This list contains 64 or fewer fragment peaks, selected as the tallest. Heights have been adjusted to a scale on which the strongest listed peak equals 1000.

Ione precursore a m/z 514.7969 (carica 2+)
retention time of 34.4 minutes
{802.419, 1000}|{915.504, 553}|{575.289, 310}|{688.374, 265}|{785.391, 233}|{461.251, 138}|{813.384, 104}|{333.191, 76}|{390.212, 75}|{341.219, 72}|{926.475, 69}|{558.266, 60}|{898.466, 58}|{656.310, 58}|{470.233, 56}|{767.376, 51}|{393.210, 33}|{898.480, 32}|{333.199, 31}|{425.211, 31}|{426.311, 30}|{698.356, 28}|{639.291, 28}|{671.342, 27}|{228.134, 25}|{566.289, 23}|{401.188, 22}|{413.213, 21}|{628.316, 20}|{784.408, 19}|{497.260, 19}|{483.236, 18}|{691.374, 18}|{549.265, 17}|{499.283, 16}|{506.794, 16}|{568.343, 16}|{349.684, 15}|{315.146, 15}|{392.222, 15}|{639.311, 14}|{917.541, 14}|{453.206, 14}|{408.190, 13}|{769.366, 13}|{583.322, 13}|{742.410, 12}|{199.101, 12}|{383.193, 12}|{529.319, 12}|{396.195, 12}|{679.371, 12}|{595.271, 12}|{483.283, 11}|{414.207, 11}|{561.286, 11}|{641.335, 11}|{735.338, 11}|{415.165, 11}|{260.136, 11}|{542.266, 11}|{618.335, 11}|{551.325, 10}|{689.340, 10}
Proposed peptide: ILNLNAGWK
How sure: firm, 99%
Not ruled out: -
Mass error: -2.2 ppm
Matched intensity: 73%
Source protein: TonB dependent receptor (CCNA_03615, A0A0H3CDK2)
Residues: 626-634
Organism: Caulobacter vibrioides
Precursor neutral mass: 1027.579 Da
Peptide ends: one end was not made by the enzyme
Stretches of unproven order: W8-K9
Assigned peaks: 228.13: int(LN), 315.15: int(AGW), 333.19: y2+, 341.22: b3+, 390.21: y3+, 413.21: int(NLNA), 461.25: y4+, 558.27: y5-NH3+, 568.34: b5+, 575.29: y5+, 671.34: y6-NH3+, 679.37: b7-NH3+, 688.37: y6+, 785.39: y7-NH3+, 802.42: y7+, 898.48: y8-NH3+, 915.50: y8+

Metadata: The sample is from Caulobacter vibrioides NA1000. Digestion: trypsin. Source instrument: timsTOF Pro.